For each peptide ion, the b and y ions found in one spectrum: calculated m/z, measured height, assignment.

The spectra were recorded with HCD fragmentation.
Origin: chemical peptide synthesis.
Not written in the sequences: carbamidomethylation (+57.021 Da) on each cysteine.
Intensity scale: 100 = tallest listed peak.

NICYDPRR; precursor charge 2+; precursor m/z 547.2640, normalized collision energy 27
175.1190 16 (y1+)
228.1343 12 (b2+)
388.1649 18 (b3+)
428.2728 100 (y3+)
433.7005 13 (y6++)
460.2082 2 (b7++)
490.2426 7 (y7++)
543.2997 4 (y4+)
551.2283 3 (b4+)
666.2552 25 (b5+)
706.3631 5 (y5+)
866.3937 12 (y6+)
919.4091 6 (b7+)

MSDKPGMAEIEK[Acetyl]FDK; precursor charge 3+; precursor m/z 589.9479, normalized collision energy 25
147.1128 8 (y1+)
219.0798 4 (b2+)
262.1397 3 (y2+)
409.2082 7 (y3+)
409.6804 6 (b8++)
411.2238 10 (y6++)
474.2017 14 (b9++)
579.3137 15 (y4+)
653.8210 8 (y11++)
708.3563 34 (y5+)
717.8685 4 (y12++)
747.3164 3 (b7+)
775.3820 30 (y13++)
818.3535 4 (b8+)
818.8980 100 (y14++)
821.4404 22 (y6+)
947.3961 16 (b9+)
950.4829 11 (y7+)
1306.6348 4 (y11+)